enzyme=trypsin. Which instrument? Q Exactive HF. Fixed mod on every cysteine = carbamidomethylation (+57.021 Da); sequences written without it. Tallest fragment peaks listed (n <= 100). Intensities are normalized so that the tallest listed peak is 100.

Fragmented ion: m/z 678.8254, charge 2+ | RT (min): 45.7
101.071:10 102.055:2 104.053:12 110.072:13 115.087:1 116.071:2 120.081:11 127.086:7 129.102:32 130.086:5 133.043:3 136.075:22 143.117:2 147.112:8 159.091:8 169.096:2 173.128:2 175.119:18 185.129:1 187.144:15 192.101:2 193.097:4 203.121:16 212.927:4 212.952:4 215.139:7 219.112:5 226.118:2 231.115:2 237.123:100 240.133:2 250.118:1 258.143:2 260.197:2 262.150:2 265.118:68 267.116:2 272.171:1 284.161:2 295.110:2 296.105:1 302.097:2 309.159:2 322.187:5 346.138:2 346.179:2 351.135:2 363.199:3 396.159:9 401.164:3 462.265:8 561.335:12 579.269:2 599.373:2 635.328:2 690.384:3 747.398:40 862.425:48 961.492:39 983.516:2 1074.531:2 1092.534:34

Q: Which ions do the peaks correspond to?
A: 175.119 [y1 +R], 262.150 [y2 +S], 363.199 [y3 +T], 462.265 [y4 +V], 561.335 [y5 +V], 690.384 [y6 +E], 747.398 [y7 +G], 862.425 [y8 +D], 961.492 [y9 +V], 1092.534 [y10 +M], 265.118 [b2 +TY], 396.159 [b3 +M], 1074.531 [y10-H2O], 237.123 [a2], 203.121 [internal MV-CO], 231.115 [internal MV], 267.116 [internal YM-CO], 295.110 [internal YM], 302.097 [internal DGE], 401.164 [internal VDGE], 102.055 [immonium E], 104.053 [immonium M], 136.075 [immonium Y]

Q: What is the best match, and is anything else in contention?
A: TYMVDGEVVTSR (confident, 99%)

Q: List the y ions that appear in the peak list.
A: y1, y2, y3, y4, y5, y6, y7, y8, y9 and y10.